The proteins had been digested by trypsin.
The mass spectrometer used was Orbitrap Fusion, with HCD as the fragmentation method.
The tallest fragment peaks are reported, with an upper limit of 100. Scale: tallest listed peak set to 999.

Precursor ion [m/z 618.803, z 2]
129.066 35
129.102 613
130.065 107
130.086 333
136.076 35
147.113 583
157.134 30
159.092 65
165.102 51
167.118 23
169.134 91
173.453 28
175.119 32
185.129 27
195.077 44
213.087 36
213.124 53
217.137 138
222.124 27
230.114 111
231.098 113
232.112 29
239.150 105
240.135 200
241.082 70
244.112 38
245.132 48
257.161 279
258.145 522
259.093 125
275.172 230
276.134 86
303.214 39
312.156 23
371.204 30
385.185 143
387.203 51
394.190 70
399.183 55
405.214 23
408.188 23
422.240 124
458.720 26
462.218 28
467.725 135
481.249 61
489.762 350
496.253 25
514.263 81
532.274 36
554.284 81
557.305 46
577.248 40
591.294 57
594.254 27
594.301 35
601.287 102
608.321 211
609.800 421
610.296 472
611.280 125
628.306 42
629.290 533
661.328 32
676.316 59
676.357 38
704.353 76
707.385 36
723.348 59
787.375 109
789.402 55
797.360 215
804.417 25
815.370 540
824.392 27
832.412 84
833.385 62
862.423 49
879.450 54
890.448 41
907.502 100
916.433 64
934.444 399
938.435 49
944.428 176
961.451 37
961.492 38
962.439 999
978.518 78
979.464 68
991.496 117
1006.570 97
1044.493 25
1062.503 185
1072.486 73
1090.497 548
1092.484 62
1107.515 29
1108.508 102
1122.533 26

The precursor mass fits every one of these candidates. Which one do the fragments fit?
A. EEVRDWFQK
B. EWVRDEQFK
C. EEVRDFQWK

Option A.

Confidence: confident
Peaks accounted for: b7 (962.439) | y1-H2O (129.102) | y1 (147.113) | b8 (1090.497) | b6 (815.370) | b5 (629.290) | y2-NH3 (258.145) | p-NH3++ (610.296) | p-H2O++ (609.800) | a7 (934.444) | y7++ (489.762) | y1-NH3 (130.086) | y2-H2O (257.161) | y2 (275.172) | b6-H2O (797.360) | y4 (608.321) | a8 (1062.503) | b7-H2O (944.428) | b5-H2O (611.280) | b2 (259.093) | y3 (422.240) | a2 (231.098) | a6 (787.375) | internal FQ (276.134) | b4 (514.263) | y8++ (554.284) | y7 (978.518) | b8-H2O (1072.486) | b2-H2O (241.082) | immonium W (159.092) | y7-NH3++ (481.249) | y5 (723.348) | y4-NH3 (591.294) | b6-H2O++ (399.183) | y6 (879.450) | y6-NH3 (862.423) | y7-NH3 (961.492) | internal VRD (371.204) | internal WFQ (462.218) | b4-H2O (496.253) | b6++ (408.188) | y3-NH3 (405.214)